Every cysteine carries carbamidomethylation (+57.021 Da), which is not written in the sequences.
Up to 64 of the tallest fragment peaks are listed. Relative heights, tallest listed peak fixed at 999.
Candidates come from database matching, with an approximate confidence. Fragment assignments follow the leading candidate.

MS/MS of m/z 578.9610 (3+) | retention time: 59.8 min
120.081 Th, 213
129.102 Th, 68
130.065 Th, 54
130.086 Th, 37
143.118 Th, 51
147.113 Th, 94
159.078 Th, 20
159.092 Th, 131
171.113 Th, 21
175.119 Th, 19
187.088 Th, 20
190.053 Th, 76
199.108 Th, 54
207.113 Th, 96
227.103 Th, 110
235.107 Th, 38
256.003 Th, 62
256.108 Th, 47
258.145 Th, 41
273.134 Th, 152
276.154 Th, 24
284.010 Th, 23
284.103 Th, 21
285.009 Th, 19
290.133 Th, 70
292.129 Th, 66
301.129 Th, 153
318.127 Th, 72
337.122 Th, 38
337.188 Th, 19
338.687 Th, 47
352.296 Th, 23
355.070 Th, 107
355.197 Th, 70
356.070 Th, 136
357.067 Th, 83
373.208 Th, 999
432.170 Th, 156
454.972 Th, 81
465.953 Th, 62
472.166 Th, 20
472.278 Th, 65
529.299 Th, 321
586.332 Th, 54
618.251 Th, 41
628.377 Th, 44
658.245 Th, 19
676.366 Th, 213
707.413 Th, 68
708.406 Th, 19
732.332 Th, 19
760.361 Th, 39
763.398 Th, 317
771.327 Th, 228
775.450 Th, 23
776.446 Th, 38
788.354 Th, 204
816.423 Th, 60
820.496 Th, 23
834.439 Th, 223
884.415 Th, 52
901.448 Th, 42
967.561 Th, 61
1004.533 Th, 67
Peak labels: {"147.11": "y1 +K", "276.15": "y2 +E", "373.21": "y3 +P", "472.28": "y4 +V", "529.30": "y5 +G", "676.37": "y6 +F", "338.69": "y6(2+)", "763.40": "y7 +S", "834.44": "y8 +A", "1004.53": "y10 +GI", "301.13": "b2 +NW", "432.17": "b3 +M", "618.25": "b4 +W", "788.35": "b6 +LG", "901.45": "b7 +I", "129.10": "y1-18", "130.09": "y1-17", "258.15": "y2-18", "355.20": "y3-18", "816.42": "y8-18", "284.10": "b2-17", "771.33": "b6-17", "884.42": "b7-17", "273.13": "a2", "760.36": "a6", "143.12": "LG-28 internal", "159.08": "AS internal", "171.11": "LG internal", "199.11": "PE-28 internal", "207.11": "SF-28 internal", "227.10": "PE internal", "235.11": "SF internal", "290.13": "WM-28 internal", "292.13": "SFG internal", "318.13": "WM internal", "120.08": "Imm-F", "159.09": "Imm-W"}
Assignment: NWMWLGIASFGVPEK 0.99
Mods: none | Molecular formula: C83H119N19O20S | Calculated mass: 1733.8599 Da | Error: +0.7 ppm | Matched intensity: 79% | Backbone bonds with an ion: 13 of 14 | Observed mass: 1733.861 Da

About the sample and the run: The biological source of the sample is Homo sapiens. Fragmentation by HCD.